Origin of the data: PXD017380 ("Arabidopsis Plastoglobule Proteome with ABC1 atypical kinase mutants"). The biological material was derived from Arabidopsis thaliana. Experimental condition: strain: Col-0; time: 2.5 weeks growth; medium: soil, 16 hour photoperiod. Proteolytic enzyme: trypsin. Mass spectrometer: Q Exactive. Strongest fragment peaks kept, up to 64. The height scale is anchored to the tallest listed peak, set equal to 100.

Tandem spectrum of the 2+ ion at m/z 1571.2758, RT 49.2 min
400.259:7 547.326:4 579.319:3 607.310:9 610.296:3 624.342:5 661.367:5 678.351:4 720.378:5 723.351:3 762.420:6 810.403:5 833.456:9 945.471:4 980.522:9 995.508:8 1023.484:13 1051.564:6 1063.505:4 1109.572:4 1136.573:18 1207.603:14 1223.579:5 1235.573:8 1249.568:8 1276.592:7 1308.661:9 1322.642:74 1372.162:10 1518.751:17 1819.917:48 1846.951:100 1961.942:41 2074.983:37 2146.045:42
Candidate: GPIENLFDHIADPVANNAWAYATNFVPGK, probability 90%
PTMs: none
Elemental formula: C145H209N37O42
Error: +0.5 ppm
Intensity explained: 56%
Peak labels: 400.259 = y4, 547.326 = y5, 661.367 = y6, 762.420 = y7, 833.456 = y8, 1819.917 = y17, 624.342 = b6, 1023.484 = b9, 1136.573 = b10, 1207.603 = b11, 1322.642 = b12, 1518.751 = b14, 2074.983 = b19, 2146.045 = b20, 607.310 = b6-NH3